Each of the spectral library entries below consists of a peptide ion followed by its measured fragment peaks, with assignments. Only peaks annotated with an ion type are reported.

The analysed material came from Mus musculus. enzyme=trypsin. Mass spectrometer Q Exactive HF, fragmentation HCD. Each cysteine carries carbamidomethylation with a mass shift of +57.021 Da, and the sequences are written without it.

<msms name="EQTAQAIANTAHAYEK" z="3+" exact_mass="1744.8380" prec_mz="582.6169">
<Mz>129.102 130.086 136.075 147.112 240.097 258.107 271.139 301.149 341.144 372.186 412.181 439.216 502.741 510.252 647.312 718.345 819.394 933.441 1004.477</Mz>
<rel>58 42 34 56 100 30 31 25 62 21 19 22 22 27 42 28 20 36 76</rel>
<ann>"y1-H2O+" "y1-NH3+" "Imm-Y" "y1+" "b2-H2O+" "b2+" "int AQA" "int QTA" "b3-H2O+" "int TAQA" "b4-H2O+" "y3+" "y9++" "y4+" "y5+" "y6+" "y7+" "y8+" "y9+"</ann>
</msms>
Estimated probability: 0.99

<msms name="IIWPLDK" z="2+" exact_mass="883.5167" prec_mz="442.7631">
<Mz>129.102 130.086 147.112 159.091 183.148 199.180 211.143 227.175 262.139 284.138 326.170 375.223 397.222 472.273 512.250 640.345 641.332 658.352</Mz>
<rel>31 18 31 69 20 91 16 17 43 11 22 14 13 100 11 15 15 59</rel>
<ann>"y1-H2O+" "y1-NH3+" "y1+" "Imm-W" "int PL-CO" "a2+" "int PL" "b2+" "y2+" "int WP" "int PLD" "y3+" "int IWP" "y4+" "int WPLD" "y5-H2O+" "y5-NH3+" "y5+"</ann>
</msms>
Estimated probability: 0.98

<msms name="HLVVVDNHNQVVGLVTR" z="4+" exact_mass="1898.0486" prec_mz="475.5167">
<Mz>158.092 173.128 175.118 201.122 223.155 251.149 259.140 276.165 332.207 350.216 375.235 449.285 457.743 488.317 514.767 545.338 578.793 644.407 777.431</Mz>
<rel>13 7 52 13 34 63 14 32 14 19 34 19 6 11 22 100 35 25 6</rel>
<ann>"y1-NH3+" "int VT-CO" "y1+" "int VT" "a2+" "b2+" "y2-NH3+" "y2+" "b3-H2O+" "b3+" "y3+" "b4+" "b8++" "y4+" "b9++" "y5+" "b10++" "y6+" "b7+"</ann>
</msms>
Estimated probability: 0.99

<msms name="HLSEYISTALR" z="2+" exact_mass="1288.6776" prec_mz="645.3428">
<Mz>136.075 175.118 201.122 223.155 251.149 630.284 823.462 1039.535 1152.609</Mz>
<rel>22 55 6 100 77 7 11 90 28</rel>
<ann>"Imm-Y" "y1+" "int LS" "a2+" "b2+" "b5+" "y7+" "y9+" "y10+"</ann>
</msms>
Estimated probability: 0.99